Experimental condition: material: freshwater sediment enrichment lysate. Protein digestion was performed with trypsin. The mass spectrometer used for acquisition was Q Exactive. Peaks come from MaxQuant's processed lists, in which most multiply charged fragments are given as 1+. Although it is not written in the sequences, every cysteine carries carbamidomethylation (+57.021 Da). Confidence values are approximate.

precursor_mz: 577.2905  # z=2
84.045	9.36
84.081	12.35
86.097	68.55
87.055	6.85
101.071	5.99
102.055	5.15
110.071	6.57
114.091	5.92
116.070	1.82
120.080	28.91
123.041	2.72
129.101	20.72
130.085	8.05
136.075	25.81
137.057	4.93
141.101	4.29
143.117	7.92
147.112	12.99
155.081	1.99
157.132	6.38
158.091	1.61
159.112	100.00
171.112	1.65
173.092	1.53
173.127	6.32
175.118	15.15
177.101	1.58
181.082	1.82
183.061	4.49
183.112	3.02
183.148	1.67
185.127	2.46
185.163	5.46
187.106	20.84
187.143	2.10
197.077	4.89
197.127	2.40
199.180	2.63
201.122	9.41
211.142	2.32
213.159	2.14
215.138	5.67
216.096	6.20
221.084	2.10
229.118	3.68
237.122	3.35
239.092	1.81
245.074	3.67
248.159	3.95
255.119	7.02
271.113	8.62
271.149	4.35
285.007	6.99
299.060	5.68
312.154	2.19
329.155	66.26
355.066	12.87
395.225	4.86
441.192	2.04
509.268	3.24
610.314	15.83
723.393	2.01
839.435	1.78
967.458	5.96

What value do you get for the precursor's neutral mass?
The expression (m/z − 1.00728) × 2 evaluates to 1152.566 Da.

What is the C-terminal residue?
Lysine (K).

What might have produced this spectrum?
SVEDITNFTK
Probability correct: 99%

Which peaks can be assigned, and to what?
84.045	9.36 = immonium E-H2O
84.081	12.35 = immonium K-NH3
86.097	68.55 = immonium L/I
87.055	6.85 = immonium N
101.071	5.99 = ?
102.055	5.15 = immonium E
110.071	6.57 = ?
114.091	5.92 = ?
116.070	1.82 = ?
120.080	28.91 = immonium F
123.041	2.72 = ?
129.101	20.72 = y1-H2O+
130.085	8.05 = y1-NH3+
136.075	25.81 = ?
137.057	4.93 = ?
141.101	4.29 = ?
143.117	7.92 = ?
147.112	12.99 = y1+
155.081	1.99 = ?
157.132	6.38 = ?
158.091	1.61 = ?
159.112	100.00 = a2+
171.112	1.65 = ?
173.092	1.53 = ?
173.127	6.32 = ?
175.118	15.15 = ?
177.101	1.58 = ?
181.082	1.82 = ?
183.061	4.49 = ?
183.112	3.02 = ?
183.148	1.67 = ?
185.127	2.46 = ?
185.163	5.46 = ?
187.106	20.84 = b2+
187.143	2.10 = IT-CO internal
197.077	4.89 = ?
197.127	2.40 = IT-H2O internal
199.180	2.63 = ?
201.122	9.41 = VE-CO internal
211.142	2.32 = ?
213.159	2.14 = ?
215.138	5.67 = IT internal
216.096	6.20 = TN internal
221.084	2.10 = ?
229.118	3.68 = VE internal
237.122	3.35 = ?
239.092	1.81 = ?
245.074	3.67 = ED internal
248.159	3.95 = y2+
255.119	7.02 = ?
271.113	8.62 = ?
271.149	4.35 = ?
285.007	6.99 = ?
299.060	5.68 = ?
312.154	2.19 = ?
329.155	66.26 = ?
355.066	12.87 = ?
395.225	4.86 = y3+
441.192	2.04 = ?
509.268	3.24 = y4+
610.314	15.83 = y5+
723.393	2.01 = y6+
839.435	1.78 = ?
967.458	5.96 = y8+

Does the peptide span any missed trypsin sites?
Zero.

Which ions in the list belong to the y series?
y1, y2, y3, y4, y5, y6 and y8.

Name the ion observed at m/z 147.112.
m/z 147.112 corresponds to y1+, i.e. the last residue (K), charge 1+.